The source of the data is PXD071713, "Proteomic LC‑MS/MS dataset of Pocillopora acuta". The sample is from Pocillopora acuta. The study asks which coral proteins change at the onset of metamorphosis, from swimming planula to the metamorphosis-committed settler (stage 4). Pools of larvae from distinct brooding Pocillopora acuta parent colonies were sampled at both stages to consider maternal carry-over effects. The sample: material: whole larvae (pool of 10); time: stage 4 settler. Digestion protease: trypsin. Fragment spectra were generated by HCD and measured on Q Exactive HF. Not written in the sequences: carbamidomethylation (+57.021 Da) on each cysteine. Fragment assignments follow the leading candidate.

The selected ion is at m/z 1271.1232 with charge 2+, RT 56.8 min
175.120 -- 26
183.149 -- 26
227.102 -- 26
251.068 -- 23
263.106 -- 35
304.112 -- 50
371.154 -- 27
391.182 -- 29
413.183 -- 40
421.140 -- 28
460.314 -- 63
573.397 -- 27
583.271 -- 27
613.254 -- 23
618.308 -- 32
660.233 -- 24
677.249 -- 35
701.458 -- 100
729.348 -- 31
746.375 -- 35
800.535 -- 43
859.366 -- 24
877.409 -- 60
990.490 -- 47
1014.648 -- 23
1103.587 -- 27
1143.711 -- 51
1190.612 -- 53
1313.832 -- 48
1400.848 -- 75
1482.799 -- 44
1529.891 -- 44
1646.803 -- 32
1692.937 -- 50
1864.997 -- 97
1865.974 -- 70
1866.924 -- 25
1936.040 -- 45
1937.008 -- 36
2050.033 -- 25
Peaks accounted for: 421.140 is b4; 460.314 is y4; 573.397 is y5; 660.233 is b7-NH3; 677.249 is b7; 701.458 is y7; 800.535 is y8; 1014.648 is y10; 1143.711 is y11; 1400.848 is y14; 1529.891 is y15; 1692.937 is y16; 1864.997 is y18; 1936.040 is y19; 2050.033 is y20
Interpretation: AM[Oxidation]SDANAGDYESGIETLVGAISLIK
ID confidence: near certain, 99%
Runners-up: n/a
Modifications: oxidation on M2
Error: +0.1 ppm
Bond coverage: 13 of 24
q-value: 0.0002